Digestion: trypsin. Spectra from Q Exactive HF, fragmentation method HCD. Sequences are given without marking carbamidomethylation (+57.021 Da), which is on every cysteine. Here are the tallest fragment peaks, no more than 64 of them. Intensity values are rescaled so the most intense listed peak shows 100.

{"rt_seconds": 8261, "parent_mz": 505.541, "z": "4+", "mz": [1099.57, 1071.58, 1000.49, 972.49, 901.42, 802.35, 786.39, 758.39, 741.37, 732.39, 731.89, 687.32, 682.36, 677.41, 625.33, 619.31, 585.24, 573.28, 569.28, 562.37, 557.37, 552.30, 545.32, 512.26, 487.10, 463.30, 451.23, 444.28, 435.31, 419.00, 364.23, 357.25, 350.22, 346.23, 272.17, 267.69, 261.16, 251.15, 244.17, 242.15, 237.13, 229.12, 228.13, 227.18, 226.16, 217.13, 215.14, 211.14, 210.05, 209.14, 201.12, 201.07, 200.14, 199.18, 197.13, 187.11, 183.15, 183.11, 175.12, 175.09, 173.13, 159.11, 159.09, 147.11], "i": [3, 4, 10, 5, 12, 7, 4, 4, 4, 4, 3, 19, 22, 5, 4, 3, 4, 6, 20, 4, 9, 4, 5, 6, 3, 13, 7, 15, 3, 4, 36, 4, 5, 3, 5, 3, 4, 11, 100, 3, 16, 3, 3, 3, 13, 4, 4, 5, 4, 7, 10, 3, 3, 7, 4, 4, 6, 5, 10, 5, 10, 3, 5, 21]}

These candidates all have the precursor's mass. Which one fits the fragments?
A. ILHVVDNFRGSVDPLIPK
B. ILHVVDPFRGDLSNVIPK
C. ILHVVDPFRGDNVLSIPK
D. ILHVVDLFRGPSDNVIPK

Which one? C, ILHVVDPFRGDNVLSIPK.

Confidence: very strong
Assignments: 147.11 is y1 | 173.13 is int. LS-CO | 183.11 is int. LS-H2O | 183.15 is int. IP-CO | 199.18 is a2 | 201.12 is int. LS | 209.14 is int. HV-CO | 211.14 is int. IP | 226.16 is y2-H2O | 227.18 is b2 | 237.13 is int. HV | 244.17 is y2 | 251.15 is int. LH | 346.23 is b3-H2O | 350.22 is int. LHV | 357.25 is y3 | 364.23 is b3 | 435.31 is a4 | 444.28 is y4 | 451.23 is int. HVVD | 463.30 is b4 | 557.37 is y5 | 562.37 is b5 | 573.28 is int. PFRGD | 625.33 is b11++ | 677.41 is b6 | 682.36 is b12++ | 687.32 is int. PFRGDN | 731.89 is b13++ | 732.39 is b13++ 13C